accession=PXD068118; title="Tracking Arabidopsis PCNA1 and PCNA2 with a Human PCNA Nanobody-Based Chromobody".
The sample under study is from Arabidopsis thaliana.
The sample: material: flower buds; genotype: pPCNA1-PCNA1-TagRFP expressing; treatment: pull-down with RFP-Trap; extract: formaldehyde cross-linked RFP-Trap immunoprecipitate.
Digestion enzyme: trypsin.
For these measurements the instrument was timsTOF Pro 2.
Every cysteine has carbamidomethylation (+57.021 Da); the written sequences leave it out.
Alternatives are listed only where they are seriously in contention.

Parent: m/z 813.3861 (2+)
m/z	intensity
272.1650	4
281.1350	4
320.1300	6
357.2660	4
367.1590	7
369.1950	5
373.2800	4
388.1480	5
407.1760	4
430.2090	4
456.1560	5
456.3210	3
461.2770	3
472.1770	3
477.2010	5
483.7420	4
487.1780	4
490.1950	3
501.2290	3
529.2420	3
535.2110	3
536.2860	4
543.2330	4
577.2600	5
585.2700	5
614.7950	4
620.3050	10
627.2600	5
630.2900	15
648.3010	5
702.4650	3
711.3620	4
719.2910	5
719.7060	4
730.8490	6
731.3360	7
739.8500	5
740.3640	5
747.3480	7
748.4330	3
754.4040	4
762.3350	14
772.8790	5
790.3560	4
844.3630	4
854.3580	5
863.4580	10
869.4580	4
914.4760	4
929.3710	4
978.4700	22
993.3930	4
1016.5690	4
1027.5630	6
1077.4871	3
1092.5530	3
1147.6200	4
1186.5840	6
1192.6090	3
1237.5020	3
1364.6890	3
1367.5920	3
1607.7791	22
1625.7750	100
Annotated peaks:
535.2110 → y4
648.3010 → b7
978.4700 → b10
1364.6890 → b13
747.3480 → b14 2+
630.2900 → b7-H2O
620.3050 → a7
ID: VTSAMASSSRLCIEN [40%]